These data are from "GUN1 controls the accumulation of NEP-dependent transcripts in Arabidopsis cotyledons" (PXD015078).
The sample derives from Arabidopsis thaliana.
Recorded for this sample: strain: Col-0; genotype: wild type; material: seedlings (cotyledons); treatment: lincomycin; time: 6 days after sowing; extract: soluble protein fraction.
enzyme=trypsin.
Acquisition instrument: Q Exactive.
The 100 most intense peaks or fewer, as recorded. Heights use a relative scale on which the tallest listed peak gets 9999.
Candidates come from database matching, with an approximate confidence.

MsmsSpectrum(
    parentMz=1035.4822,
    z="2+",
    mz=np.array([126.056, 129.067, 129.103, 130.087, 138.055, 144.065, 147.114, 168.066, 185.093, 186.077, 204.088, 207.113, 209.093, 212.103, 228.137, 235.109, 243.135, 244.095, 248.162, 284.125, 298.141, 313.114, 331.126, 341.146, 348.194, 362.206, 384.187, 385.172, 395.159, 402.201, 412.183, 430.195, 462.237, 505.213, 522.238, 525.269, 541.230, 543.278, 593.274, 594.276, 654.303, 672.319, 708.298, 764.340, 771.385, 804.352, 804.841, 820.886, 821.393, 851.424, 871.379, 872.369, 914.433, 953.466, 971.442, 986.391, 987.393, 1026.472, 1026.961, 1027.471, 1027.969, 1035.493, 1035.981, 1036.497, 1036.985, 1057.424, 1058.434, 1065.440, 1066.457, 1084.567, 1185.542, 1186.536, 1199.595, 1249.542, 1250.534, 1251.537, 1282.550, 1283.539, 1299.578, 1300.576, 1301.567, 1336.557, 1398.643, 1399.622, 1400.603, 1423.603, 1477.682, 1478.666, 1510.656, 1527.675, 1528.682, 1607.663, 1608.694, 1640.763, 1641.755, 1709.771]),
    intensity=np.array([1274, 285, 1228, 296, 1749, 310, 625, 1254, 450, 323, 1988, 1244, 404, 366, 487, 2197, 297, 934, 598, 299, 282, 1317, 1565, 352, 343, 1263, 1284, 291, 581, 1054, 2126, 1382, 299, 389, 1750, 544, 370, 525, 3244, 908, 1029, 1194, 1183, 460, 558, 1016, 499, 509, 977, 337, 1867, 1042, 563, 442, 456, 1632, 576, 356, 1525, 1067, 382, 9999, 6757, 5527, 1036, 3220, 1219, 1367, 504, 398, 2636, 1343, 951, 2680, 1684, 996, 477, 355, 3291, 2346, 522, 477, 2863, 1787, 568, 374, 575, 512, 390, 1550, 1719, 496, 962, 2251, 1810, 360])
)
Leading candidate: GADSVLEVNKADYDAC(+57.02)NTK (prob. 0.99)
PTMs: carbamidomethylation on C16
Formula: C85H136N24O34S
Theoretical neutral mass: 2068.9371 Da
Explained intensity: 52%
Bond coverage: 17 of 18
Stretches of unproven order: G1-A2
Ion assignments: y11 (1299.578), y5 (593.274), y9 (1057.424), y12 (1398.643), y10 (1185.542), y11 13C (1300.576), y14 (1640.763), b5-H2O (412.183), y7 (871.379), y14 13C (1641.755), y4 (522.238), y13 13C (1528.682), y8 (986.391), b4 (331.126), y13 (1527.675), parent-NH3^2 (1026.961), b5 (430.195), y10 13C (1186.536), b4-H2O (313.114), y3 (362.206), y1-H2O (129.103), y9 13C (1058.434), b7 (672.319), y6 (708.298), parent-NH3^2 13C (1027.471), a5 (402.201), b7-H2O (654.303), y14^2 13C (821.393), b12 (1199.595), b3 (244.095), y5 13C (594.276), y1 (147.114), y2 (248.162), y8 13C (987.393), b14 (1477.682), b8 (771.385), b6-H2O (525.269), b6 (543.278), y14^2 (820.886), y11-NH3 (1282.550), y13^2 (764.340), y17^2 (971.442), b11 (1084.567), y13-NH3 (1510.656), y4-NH3 (505.213), parent-NH3^2 13C2 (1027.969), parent-H2O^2 (1026.472), int LE (243.135), y1-NH3 (130.087), b2 (129.067)